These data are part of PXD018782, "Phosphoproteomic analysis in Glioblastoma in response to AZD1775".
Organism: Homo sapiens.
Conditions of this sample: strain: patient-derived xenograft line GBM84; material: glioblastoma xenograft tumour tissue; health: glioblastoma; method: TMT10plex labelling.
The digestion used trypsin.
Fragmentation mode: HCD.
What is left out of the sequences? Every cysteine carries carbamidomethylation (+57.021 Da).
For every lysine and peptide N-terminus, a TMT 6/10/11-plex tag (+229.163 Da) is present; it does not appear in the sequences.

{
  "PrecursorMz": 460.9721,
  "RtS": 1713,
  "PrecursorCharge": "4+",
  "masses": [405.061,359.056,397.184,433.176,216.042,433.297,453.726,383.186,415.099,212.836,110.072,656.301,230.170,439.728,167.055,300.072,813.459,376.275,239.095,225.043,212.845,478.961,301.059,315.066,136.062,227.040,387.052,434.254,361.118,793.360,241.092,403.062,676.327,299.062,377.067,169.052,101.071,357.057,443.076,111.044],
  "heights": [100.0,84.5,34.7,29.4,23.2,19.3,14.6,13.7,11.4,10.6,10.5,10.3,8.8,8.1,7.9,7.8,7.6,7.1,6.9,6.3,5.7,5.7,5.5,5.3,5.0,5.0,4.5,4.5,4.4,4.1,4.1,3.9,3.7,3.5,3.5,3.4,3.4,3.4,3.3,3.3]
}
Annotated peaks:
y1 +K 376.28
y2 +G 433.30
y3 +Y[Phospho] 676.33
b3 +CHE 656.30
b4 +H 793.36
b4^2+ 397.18
b5^2+ +L 453.73
Q immonium 101.07
H immonium 110.07
Y(ph) immonium 216.04
cleaved tag 230.17
First choice: CHEHLMQY[Phospho]GK, probability 0.99
Mods: phosphorylation on Y8
Backbone bonds with an ion: 6 of 9
Source protein: Circadian locomoter output cycles protein kaput (CLOCK, O15516)
Protein's organism: Homo sapiens
Measured neutral mass: 1839.859 Da
Stretches of unproven order: C1-E3, M6-Q7